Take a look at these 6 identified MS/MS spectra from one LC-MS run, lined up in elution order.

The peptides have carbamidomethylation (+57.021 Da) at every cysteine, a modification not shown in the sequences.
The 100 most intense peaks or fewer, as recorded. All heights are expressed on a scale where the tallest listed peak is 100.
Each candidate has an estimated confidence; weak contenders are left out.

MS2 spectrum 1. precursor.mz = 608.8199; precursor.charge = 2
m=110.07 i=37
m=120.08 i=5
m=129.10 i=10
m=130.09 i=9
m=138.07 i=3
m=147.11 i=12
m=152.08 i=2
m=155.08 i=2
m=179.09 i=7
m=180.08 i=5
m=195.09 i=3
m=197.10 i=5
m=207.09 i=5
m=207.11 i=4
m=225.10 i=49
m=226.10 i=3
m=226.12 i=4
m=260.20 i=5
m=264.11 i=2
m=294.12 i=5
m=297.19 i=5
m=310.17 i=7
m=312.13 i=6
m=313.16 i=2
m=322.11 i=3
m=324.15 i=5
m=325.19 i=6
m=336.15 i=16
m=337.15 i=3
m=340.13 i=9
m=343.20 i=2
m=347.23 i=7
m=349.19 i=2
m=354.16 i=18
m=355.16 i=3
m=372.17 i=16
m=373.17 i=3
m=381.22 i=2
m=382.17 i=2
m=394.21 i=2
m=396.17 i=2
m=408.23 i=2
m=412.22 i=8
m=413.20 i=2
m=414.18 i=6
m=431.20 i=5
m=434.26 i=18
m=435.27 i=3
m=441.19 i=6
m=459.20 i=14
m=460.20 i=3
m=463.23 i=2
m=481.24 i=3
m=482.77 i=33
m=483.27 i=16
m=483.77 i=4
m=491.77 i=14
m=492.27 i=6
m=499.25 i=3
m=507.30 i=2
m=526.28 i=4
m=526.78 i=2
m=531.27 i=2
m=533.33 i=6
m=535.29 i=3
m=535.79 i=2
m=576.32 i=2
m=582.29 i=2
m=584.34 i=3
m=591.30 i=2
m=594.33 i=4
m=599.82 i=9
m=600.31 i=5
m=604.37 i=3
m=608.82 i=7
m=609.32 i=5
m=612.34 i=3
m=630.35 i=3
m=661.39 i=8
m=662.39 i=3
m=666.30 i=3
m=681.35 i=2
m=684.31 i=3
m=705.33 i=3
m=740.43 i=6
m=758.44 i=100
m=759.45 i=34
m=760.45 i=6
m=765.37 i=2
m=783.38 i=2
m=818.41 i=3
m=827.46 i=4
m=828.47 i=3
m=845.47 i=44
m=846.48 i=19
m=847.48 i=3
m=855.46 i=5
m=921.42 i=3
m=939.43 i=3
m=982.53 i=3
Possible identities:
- FSHSPGAVSSLK, 0.99
Theoretical neutral mass: 1215.6248 Da
Mass error: +0.4 ppm
Intensity explained: 82%
Order taken from the database: none
Annotation:
| m/z | ion |
|---|---|
| 147.11 | y_1 |
| 260.20 | y_2 |
| 347.23 | y_3 |
| 434.26 | y_4 |
| 533.33 | y_5 |
| 604.37 | y_6 |
| 661.39 | y_7 |
| 758.44 | y_8 |
| 845.47 | y_9 |
| 982.53 | y_10 |
| 491.77 | y_10^2 |
| 535.29 | y_11^2 |
| 372.17 | b_3 |
| 459.20 | b_4 |
| 684.31 | b_7 |
| 783.38 | b_8 |
| 129.10 | y_1-H2O |
| 130.09 | y_1-NH3 |
| 740.43 | y_8-H2O |
| 827.46 | y_9-H2O |
| 482.77 | y_10-H2O^2 |
| 526.28 | y_11-H2O^2 |
| 354.16 | b_3-H2O |
| 441.19 | b_4-H2O |
| 666.30 | b_7-H2O |
| 765.37 | b_8-H2O |
| 939.43 | b_10-H2O |
| 207.11 | a_2 |
| 431.20 | a_4 |
| 599.82 | p-H2O^2 |
| 608.82 | p^2 |
| 155.08 | internal PG |
| 197.10 | internal SH-CO |
| 207.09 | internal SH-H2O |
| 225.10 | internal SH |
| 226.12 | internal PGA |
| 294.12 | internal SHS-H2O |
| 312.13 | internal SHS |
| 325.19 | internal PGAV |
| 412.22 | internal PGAVS |
| 499.25 | internal PGAVSS |
| 110.07 | immonium H |
| 120.08 | immonium F |
| 226.10 | internal SH isotope |
| 355.16 | b_3-H2O isotope |
| 373.17 | b_3 isotope |
| 435.27 | y_4 isotope |
| 460.20 | b_4 isotope |
| 483.27 | y_10-H2O^2 isotope |
| 483.77 | y_10-H2O^2 2nd isotope |
| 492.27 | y_10^2 isotope |
| 526.78 | y_11-H2O^2 isotope |
| 535.79 | y_11^2 isotope |
| 600.31 | p-H2O^2 isotope |
| 609.32 | p^2 isotope |
| 662.39 | y_7 isotope |
| 759.45 | y_8 isotope |
| 760.45 | y_8 2nd isotope |
| 828.47 | y_9-H2O isotope |
| 846.48 | y_9 isotope |
| 847.48 | y_9 2nd isotope |

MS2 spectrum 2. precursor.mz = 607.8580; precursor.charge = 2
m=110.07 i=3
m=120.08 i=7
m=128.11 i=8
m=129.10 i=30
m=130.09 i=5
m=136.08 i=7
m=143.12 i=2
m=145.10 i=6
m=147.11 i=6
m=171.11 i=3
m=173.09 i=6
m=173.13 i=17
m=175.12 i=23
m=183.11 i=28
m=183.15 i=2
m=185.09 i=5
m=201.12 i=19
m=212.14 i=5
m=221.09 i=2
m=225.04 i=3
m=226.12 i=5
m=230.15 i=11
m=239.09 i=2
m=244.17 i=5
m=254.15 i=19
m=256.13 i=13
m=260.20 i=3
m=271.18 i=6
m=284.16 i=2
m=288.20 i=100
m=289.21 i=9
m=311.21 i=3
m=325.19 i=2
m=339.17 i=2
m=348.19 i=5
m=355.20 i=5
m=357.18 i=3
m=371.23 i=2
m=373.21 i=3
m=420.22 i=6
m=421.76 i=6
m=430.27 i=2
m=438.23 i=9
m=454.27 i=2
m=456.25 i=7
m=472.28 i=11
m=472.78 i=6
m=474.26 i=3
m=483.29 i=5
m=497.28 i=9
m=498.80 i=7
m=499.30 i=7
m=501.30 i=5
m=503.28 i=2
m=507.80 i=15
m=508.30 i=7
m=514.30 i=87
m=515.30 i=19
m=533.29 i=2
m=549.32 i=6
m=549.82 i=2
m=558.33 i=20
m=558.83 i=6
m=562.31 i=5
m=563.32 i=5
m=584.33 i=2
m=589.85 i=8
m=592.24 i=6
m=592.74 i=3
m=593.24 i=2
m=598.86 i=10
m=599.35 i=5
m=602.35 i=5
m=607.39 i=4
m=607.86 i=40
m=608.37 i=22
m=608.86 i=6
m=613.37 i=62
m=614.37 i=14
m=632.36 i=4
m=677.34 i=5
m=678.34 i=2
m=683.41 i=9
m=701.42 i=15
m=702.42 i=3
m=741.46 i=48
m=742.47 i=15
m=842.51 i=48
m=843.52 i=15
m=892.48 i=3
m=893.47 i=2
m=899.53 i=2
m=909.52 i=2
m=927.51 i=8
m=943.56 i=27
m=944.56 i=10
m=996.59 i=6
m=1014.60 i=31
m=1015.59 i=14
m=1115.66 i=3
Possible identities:
- VTATTKVPEIR, 0.99
Theoretical neutral mass: 1213.7030 Da
Mass error: -1.3 ppm
Intensity explained: 80%
Order taken from the database: P8-E9
Annotation:
| m/z | ion |
|---|---|
| 175.12 | y_1 |
| 288.20 | y_2 |
| 514.30 | y_4 |
| 613.37 | y_5 |
| 741.46 | y_6 |
| 371.23 | y_6^2 |
| 842.51 | y_7 |
| 421.76 | y_7^2 |
| 943.56 | y_8 |
| 472.28 | y_8^2 |
| 1014.60 | y_9 |
| 507.80 | y_9^2 |
| 1115.66 | y_10 |
| 558.33 | y_10^2 |
| 201.12 | b_2 |
| 373.21 | b_4 |
| 474.26 | b_5 |
| 602.35 | b_6 |
| 701.42 | b_7 |
| 927.51 | b_9 |
| 271.18 | y_2-NH3 |
| 497.28 | y_4-NH3 |
| 996.59 | y_9-H2O |
| 498.80 | y_9-H2O^2 |
| 549.32 | y_10-H2O^2 |
| 183.11 | b_2-H2O |
| 254.15 | b_3-H2O |
| 355.20 | b_4-H2O |
| 456.25 | b_5-H2O |
| 683.41 | b_7-H2O |
| 173.13 | a_2 |
| 244.17 | a_3 |
| 899.53 | a_9 |
| 598.86 | p-H2O^2 |
| 607.86 | p^2 |
| 145.10 | internal TA-CO |
| 173.09 | internal TA |
| 212.14 | internal TK-H2O |
| 230.15 | internal TK |
| 430.27 | internal TTKV |
| 454.27 | internal KVPE |
| 289.21 | y_2 isotope |
| 472.78 | y_8^2 isotope |
| 499.30 | y_9-H2O^2 isotope |
| 508.30 | y_9^2 isotope |
| 515.30 | y_4 isotope |
| 549.82 | y_10-H2O^2 isotope |
| 558.83 | y_10^2 isotope |
| 608.37 | p^2 isotope |
| 614.37 | y_5 isotope |
| 702.42 | b_7 isotope |
| 742.47 | y_6 isotope |
| 843.52 | y_7 isotope |
| 944.56 | y_8 isotope |
| 1015.59 | y_9 isotope |

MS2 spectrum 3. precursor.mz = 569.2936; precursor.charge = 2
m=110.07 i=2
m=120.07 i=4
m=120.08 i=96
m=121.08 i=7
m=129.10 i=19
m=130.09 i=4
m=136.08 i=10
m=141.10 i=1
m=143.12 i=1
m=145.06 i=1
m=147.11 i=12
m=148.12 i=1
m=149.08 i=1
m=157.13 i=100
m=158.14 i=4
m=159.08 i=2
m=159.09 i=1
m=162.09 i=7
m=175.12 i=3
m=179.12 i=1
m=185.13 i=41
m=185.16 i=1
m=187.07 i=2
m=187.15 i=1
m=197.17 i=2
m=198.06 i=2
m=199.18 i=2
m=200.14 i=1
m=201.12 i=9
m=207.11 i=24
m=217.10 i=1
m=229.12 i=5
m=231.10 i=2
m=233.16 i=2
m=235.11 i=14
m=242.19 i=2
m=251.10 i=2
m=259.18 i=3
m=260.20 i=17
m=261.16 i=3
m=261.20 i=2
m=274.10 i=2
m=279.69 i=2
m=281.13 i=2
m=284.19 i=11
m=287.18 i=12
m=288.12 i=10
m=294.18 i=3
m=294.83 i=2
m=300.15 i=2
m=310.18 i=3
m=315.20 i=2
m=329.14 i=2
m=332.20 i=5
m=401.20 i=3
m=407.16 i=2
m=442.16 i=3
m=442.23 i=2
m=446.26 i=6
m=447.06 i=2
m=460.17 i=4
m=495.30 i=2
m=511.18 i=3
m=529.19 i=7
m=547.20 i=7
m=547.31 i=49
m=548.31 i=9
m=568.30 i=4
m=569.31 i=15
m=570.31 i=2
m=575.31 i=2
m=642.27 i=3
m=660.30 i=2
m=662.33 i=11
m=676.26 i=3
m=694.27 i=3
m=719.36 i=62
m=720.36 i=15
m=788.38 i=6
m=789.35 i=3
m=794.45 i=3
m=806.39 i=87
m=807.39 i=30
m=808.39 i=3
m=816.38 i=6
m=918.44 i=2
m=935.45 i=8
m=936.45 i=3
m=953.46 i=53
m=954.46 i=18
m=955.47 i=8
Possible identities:
- ALFSGDTGEIK, 0.99
Theoretical neutral mass: 1136.5714 Da
Mass error: +1.1 ppm
Intensity explained: 81%
Order taken from the database: A1-L2, G8-E9
Annotation:
| m/z | ion |
|---|---|
| 147.11 | y_1 |
| 260.20 | y_2 |
| 446.26 | y_4 |
| 547.31 | y_5 |
| 662.33 | y_6 |
| 719.36 | y_7 |
| 806.39 | y_8 |
| 953.46 | y_9 |
| 185.13 | b_2 |
| 332.20 | b_3 |
| 129.10 | y_1-H2O |
| 130.09 | y_1-NH3 |
| 242.19 | y_2-H2O |
| 788.38 | y_8-H2O |
| 935.45 | y_9-H2O |
| 157.13 | a_2 |
| 145.06 | internal SG |
| 159.08 | internal TG |
| 187.07 | internal GE |
| 207.11 | internal FS-CO |
| 217.10 | internal FS-H2O |
| 233.16 | internal LF-CO |
| 235.11 | internal FS |
| 261.16 | internal LF |
| 274.10 | internal GDT |
| 288.12 | internal TGE |
| 300.15 | internal GEI |
| 401.20 | internal TGEI |
| 407.16 | internal FSGD |
| 120.08 | immonium F |
| 121.08 | immonium F isotope |
| 148.12 | y_1 isotope |
| 158.14 | a_2 isotope |
| 261.20 | y_2 isotope |
| 548.31 | y_5 isotope |
| 720.36 | y_7 isotope |
| 807.39 | y_8 isotope |
| 808.39 | y_8 2nd isotope |
| 936.45 | y_9-H2O isotope |
| 954.46 | y_9 isotope |
| 955.47 | y_9 2nd isotope |

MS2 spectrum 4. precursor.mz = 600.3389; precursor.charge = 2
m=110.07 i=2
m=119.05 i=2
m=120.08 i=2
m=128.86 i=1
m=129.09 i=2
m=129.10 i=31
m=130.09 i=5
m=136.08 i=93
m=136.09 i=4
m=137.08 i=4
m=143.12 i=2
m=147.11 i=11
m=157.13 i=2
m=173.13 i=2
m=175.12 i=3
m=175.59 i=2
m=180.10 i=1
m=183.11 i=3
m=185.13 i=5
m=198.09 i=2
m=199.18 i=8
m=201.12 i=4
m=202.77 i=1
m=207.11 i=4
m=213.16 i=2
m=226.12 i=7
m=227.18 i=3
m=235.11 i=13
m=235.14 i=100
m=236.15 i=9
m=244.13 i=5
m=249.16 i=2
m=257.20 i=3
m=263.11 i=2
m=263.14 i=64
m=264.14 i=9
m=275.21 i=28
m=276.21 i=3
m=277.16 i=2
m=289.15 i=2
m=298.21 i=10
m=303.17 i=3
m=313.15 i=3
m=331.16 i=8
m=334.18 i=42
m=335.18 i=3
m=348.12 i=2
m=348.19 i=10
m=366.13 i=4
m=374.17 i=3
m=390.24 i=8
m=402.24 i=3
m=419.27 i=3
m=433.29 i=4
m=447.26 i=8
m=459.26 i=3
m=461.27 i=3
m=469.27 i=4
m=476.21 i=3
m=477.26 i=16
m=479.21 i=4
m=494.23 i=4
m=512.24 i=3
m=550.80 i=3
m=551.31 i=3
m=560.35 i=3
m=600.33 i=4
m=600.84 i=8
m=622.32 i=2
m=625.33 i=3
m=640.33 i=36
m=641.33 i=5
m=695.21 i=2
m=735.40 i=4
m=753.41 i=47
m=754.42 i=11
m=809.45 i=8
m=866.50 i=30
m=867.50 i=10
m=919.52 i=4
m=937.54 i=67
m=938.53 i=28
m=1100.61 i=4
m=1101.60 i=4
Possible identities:
- VYALLYSDKK, 0.99
Theoretical neutral mass: 1198.6598 Da
Mass error: +2.9 ppm
Intensity explained: 89%
Order taken from the database: none
Annotation:
| m/z | ion |
|---|---|
| 147.11 | y_1 |
| 275.21 | y_2 |
| 390.24 | y_3 |
| 477.26 | y_4 |
| 640.33 | y_5 |
| 753.41 | y_6 |
| 866.50 | y_7 |
| 937.54 | y_8 |
| 469.27 | y_8^2 |
| 1100.61 | y_9 |
| 550.80 | y_9^2 |
| 263.14 | b_2 |
| 334.18 | b_3 |
| 447.26 | b_4 |
| 560.35 | b_5 |
| 129.10 | y_1-H2O |
| 130.09 | y_1-NH3 |
| 257.20 | y_2-H2O |
| 459.26 | y_4-H2O |
| 622.32 | y_5-H2O |
| 919.52 | y_8-H2O |
| 235.14 | a_2 |
| 419.27 | a_4 |
| 157.13 | internal AL-CO |
| 185.13 | internal AL |
| 199.18 | internal LL-CO |
| 207.11 | internal YA-CO |
| 227.18 | internal LL |
| 235.11 | internal YA |
| 244.13 | internal DK |
| 249.16 | internal LY-CO |
| 277.16 | internal LY |
| 298.21 | internal ALL |
| 313.15 | internal SDK-H2O |
| 331.16 | internal SDK |
| 348.12 | internal YSD-H2O |
| 348.19 | internal YAL |
| 366.13 | internal YSD |
| 461.27 | internal YALL |
| 479.21 | internal LYSD |
| 494.23 | internal YSDK |
| 136.08 | immonium Y |
| 137.08 | immonium Y isotope |
| 236.15 | a_2 isotope |
| 264.14 | b_2 isotope |
| 276.21 | y_2 isotope |
| 335.18 | b_3 isotope |
| 641.33 | y_5 isotope |
| 754.42 | y_6 isotope |
| 867.50 | y_7 isotope |
| 938.53 | y_8 isotope |

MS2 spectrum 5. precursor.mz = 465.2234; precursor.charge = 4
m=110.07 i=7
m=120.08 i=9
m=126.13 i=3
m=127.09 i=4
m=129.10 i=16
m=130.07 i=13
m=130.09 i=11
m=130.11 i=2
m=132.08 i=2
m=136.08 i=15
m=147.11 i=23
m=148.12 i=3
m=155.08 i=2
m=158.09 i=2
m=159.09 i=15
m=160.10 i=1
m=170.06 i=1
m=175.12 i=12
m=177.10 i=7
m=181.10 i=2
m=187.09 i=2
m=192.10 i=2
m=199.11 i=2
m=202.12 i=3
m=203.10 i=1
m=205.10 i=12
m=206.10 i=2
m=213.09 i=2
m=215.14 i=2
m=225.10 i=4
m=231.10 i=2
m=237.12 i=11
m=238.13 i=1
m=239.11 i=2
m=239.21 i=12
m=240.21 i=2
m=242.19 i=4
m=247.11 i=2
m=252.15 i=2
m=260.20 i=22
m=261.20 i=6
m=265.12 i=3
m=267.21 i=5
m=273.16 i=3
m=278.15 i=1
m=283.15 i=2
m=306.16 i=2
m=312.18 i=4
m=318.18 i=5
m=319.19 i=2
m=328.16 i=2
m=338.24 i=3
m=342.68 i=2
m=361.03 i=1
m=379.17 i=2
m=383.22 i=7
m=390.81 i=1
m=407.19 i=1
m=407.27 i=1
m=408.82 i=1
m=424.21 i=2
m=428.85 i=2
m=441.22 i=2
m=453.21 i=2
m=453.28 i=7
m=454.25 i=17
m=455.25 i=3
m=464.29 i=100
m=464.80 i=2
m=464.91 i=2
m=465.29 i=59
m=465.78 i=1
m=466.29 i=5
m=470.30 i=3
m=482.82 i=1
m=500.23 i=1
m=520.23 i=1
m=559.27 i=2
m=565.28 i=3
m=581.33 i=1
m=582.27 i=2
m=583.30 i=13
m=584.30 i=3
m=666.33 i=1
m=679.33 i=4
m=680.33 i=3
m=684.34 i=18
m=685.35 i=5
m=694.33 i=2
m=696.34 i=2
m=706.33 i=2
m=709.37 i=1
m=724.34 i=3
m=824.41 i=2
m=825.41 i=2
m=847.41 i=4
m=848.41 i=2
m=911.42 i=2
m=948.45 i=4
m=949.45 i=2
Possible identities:
- GPSHPTFWTYTEAAHR, 0.99
Theoretical neutral mass: 1856.8594 Da
Mass error: +2.7 ppm
Intensity explained: 29%
Order taken from the database: G1-P2, S3-H4, P5-F7
Annotation:
| m/z | ion |
|---|---|
| 175.12 | y_1 |
| 312.18 | y_2 |
| 383.22 | y_3 |
| 454.25 | y_4 |
| 583.30 | y_5 |
| 684.34 | y_6 |
| 342.68 | y_6^2 |
| 847.41 | y_7 |
| 424.21 | y_7^2 |
| 948.45 | y_8 |
| 155.08 | b_2 |
| 379.17 | b_4 |
| 724.34 | b_7 |
| 158.09 | y_1-NH3 |
| 565.28 | y_5-H2O |
| 283.15 | y_5-H2O^2 |
| 666.33 | y_6-H2O |
| 559.27 | b_6-H2O |
| 706.33 | b_7-H2O |
| 127.09 | a_2 |
| 696.34 | a_7 |
| 110.07 | immonium H |
| 120.08 | immonium F |
| 136.08 | immonium Y |
| 159.09 | immonium W |
| 160.10 | immonium W isotope |
| 455.25 | y_4 isotope |
| 584.30 | y_5 isotope |
| 685.35 | y_6 isotope |
| 848.41 | y_7 isotope |
| 949.45 | y_8 isotope |

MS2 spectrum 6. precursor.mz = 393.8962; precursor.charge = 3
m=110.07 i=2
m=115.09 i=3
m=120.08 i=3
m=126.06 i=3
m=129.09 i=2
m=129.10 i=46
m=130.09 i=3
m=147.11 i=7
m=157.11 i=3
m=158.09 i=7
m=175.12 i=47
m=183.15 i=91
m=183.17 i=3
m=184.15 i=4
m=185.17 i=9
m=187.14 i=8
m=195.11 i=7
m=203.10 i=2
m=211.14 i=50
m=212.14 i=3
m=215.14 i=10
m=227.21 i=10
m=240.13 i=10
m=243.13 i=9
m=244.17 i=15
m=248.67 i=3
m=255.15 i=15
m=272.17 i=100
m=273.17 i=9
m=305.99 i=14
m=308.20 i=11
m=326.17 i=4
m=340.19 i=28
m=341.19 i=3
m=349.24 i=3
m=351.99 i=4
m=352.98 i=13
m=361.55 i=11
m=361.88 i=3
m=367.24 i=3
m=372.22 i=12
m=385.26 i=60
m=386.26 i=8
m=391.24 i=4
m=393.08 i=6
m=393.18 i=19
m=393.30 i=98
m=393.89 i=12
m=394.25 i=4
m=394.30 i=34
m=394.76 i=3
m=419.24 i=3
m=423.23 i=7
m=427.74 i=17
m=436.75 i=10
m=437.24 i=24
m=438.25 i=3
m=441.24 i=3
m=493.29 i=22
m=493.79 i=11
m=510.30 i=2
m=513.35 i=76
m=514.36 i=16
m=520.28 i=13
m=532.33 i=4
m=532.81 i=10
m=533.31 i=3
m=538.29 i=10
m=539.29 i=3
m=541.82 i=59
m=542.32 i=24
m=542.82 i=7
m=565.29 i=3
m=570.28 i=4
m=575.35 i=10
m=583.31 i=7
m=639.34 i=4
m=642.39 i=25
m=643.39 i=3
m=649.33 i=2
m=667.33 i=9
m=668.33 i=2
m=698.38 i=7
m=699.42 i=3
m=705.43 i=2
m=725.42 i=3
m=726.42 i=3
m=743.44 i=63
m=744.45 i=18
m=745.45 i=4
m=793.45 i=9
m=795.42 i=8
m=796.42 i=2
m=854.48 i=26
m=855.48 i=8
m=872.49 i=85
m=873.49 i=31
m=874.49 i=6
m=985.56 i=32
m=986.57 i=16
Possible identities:
- PPLETEKLPR, 0.99
Theoretical neutral mass: 1178.6659 Da
Mass error: +0.7 ppm
Intensity explained: 75%
Order taken from the database: none
Annotation:
| m/z | ion |
|---|---|
| 175.12 | y_1 |
| 272.17 | y_2 |
| 385.26 | y_3 |
| 513.35 | y_4 |
| 642.39 | y_5 |
| 743.44 | y_6 |
| 372.22 | y_6^2 |
| 872.49 | y_7 |
| 436.75 | y_7^2 |
| 985.56 | y_8 |
| 493.29 | y_8^2 |
| 541.82 | y_9^2 |
| 361.55 | y_9^3 |
| 195.11 | b_2 |
| 308.20 | b_3 |
| 437.24 | b_4 |
| 538.29 | b_5 |
| 667.33 | b_6 |
| 795.42 | b_7 |
| 157.11 | y_1-H2O |
| 158.09 | y_1-NH3 |
| 255.15 | y_2-NH3 |
| 367.24 | y_3-H2O |
| 248.67 | y_4-NH3^2 |
| 726.42 | y_6-NH3 |
| 854.48 | y_7-H2O |
| 427.74 | y_7-H2O^2 |
| 532.81 | y_9-H2O^2 |
| 520.28 | b_5-H2O |
| 649.33 | b_6-H2O |
| 510.30 | a_5 |
| 639.34 | a_6 |
| 393.89 | p^3 |
| 183.15 | internal PL-CO |
| 211.14 | internal PL |
| 215.14 | internal LE-CO |
| 243.13 | internal LE |
| 340.19 | internal PLE |
| 441.24 | internal PLET |
| 570.28 | internal PLETE |
| 698.38 | internal PLETEK |
| 184.15 | internal PL-CO isotope |
| 273.17 | y_2 isotope |
| 341.19 | internal PLE isotope |
| 361.88 | y_9^3 isotope |
| 386.26 | y_3 isotope |
| 438.25 | b_4 isotope |
| 493.79 | y_8^2 isotope |
| 514.36 | y_4 isotope |
| 533.31 | y_9-H2O^2 isotope |
| 542.32 | y_9^2 isotope |
| 542.82 | y_9^2 2nd isotope |
| 643.39 | y_5 isotope |
| 668.33 | b_6 isotope |
| 744.45 | y_6 isotope |
| 796.42 | b_7 isotope |
| 855.48 | y_7-H2O isotope |
| 873.49 | y_7 isotope |
| 874.49 | y_7 2nd isotope |
| 986.57 | y_8 isotope |

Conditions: Species of origin: Homo sapiens. Fragmentation technique: HCD.